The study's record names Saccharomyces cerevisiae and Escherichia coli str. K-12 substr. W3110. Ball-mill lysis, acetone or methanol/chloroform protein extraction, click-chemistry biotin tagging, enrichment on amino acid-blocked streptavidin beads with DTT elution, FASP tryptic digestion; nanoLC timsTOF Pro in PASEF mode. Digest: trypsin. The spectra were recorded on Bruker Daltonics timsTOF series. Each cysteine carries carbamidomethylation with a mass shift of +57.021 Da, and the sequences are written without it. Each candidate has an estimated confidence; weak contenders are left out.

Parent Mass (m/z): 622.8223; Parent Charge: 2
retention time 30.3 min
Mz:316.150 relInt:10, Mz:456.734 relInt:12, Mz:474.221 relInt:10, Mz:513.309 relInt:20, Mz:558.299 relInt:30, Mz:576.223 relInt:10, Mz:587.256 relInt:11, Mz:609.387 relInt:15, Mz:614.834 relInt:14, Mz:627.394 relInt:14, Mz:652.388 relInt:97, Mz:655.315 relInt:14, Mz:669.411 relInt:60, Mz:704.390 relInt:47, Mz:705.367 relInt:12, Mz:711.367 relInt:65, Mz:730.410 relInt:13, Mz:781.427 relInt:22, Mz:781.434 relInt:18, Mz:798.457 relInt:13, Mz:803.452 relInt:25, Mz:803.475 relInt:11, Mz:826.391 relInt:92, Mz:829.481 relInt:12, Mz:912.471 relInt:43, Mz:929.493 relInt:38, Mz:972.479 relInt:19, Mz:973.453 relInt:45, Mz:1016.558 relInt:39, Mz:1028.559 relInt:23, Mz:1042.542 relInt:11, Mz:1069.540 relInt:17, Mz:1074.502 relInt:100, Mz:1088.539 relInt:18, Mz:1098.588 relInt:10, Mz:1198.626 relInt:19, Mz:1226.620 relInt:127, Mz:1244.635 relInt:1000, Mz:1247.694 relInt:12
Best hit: ESVMEPLRQR [99%]
Modified residues: none; Elemental formula: C51H89N17O17S; Precursor error: -3.4 ppm; Cleavages seen: 5 of 9; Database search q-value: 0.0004; Taxon: Escherichia coli; Peptide ends: one end was not made by the enzyme; Order not fixed by the main ion series: P6-R10
Interpreted peaks:
Mz:316.150 relInt:10 label:b3, Mz:456.734 relInt:12 label:y7-17(2+), Mz:474.221 relInt:10 label:none, Mz:513.309 relInt:20 label:none, Mz:558.299 relInt:30 label:y9(2+), Mz:576.223 relInt:10 label:b5, Mz:587.256 relInt:11 label:none, Mz:609.387 relInt:15 label:none, Mz:614.834 relInt:14 label:none, Mz:627.394 relInt:14 label:none, Mz:652.388 relInt:97 label:y5-17, Mz:655.315 relInt:14 label:none, Mz:669.411 relInt:60 label:y5, Mz:704.390 relInt:47 label:none, Mz:705.367 relInt:12 label:none, Mz:711.367 relInt:65 label:none, Mz:730.410 relInt:13 label:none, Mz:781.427 relInt:22 label:none, Mz:781.434 relInt:18 label:y6-17, Mz:798.457 relInt:13 label:y6, Mz:803.452 relInt:25 label:none, Mz:803.475 relInt:11 label:none, Mz:826.391 relInt:92 label:none, Mz:829.481 relInt:12 label:none, Mz:912.471 relInt:43 label:y7-17, Mz:929.493 relInt:38 label:y7, Mz:972.479 relInt:19 label:none, Mz:973.453 relInt:45 label:none, Mz:1016.558 relInt:39 label:none, Mz:1028.559 relInt:23 label:y8, Mz:1042.542 relInt:11 label:none, Mz:1069.540 relInt:17 label:none, Mz:1074.502 relInt:100 label:none, Mz:1088.539 relInt:18 label:none, Mz:1098.588 relInt:10 label:none, Mz:1198.626 relInt:19 label:none, Mz:1226.620 relInt:127 label:none, Mz:1244.635 relInt:1000 label:precursor, Mz:1247.694 relInt:12 label:none